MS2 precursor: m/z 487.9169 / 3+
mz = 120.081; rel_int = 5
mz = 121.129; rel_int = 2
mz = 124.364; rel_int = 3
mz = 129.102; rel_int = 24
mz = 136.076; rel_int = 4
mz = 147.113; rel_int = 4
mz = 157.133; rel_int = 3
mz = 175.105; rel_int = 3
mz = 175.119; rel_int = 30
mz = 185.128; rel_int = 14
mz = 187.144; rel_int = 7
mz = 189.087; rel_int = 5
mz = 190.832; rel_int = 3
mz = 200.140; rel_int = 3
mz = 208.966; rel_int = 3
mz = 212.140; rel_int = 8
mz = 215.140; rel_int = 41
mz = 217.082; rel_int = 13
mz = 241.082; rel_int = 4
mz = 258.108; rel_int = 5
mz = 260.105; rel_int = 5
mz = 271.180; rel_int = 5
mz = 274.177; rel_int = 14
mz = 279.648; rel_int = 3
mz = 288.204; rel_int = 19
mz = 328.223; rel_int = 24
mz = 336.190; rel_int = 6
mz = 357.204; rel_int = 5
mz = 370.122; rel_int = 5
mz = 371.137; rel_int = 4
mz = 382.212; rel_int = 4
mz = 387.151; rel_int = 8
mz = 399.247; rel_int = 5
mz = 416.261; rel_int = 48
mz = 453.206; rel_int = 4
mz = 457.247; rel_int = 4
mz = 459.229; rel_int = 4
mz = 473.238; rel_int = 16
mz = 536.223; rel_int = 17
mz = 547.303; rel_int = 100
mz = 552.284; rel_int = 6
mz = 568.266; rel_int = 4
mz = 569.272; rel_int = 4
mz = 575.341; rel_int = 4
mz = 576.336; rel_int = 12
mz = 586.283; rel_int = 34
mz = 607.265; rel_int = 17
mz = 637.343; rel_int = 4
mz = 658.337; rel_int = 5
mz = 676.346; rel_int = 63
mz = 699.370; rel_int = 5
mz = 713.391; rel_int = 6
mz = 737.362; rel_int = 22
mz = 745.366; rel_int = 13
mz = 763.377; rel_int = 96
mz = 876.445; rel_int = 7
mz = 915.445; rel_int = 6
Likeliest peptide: AKQEELSEMQIR (99%)
Modified residues: none
Chemical formula: C60H104N18O22S
Calculated monoisotopic mass: 1460.7293 Da
Explained intensity: 59%
Protein: Dynactin subunit 1 (LOC113492373, A0A7E5VBP3)
Protein positions: 982-993
Organism: Trichoplusia ni
Observed mass: 1460.729 Da
Stretches of unproven order: A1-K2, Q3-E4
Peaks accounted for: 175.119 = y1+ +R | 288.204 = y2+ +I | 416.261 = y3+ +Q | 547.303 = y4+ +M | 676.346 = y5+ +E | 763.377 = y6+ +S | 200.140 = b2+ +AK | 457.247 = b4+ +QE | 586.283 = b5+ +E | 699.370 = b6+ +L | 915.445 = b8+ +SE | 271.180 = y2-NH3+ | 658.337 = y5-H2O+ | 745.366 = y6-H2O+ | 189.087 = int(SE-CO) | 217.082 = int(SE) | 258.108 = int(QE) | 260.105 = int(MQ) | 387.151 = int(QEE)

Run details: Species listed for the study: Spodoptera frugiperda and Trichoplusia ni. Recorded for this sample: strain: High Five; material: cells; extract: tryptic peptides, high pH reversed-phase prefractionated; method: MaxQuant Andromeda peak list, HCD FTMS. Proteolytic enzyme: trypsin. Processing: isotope clusters collapsed and converted to charge 1; other peaks left as measured.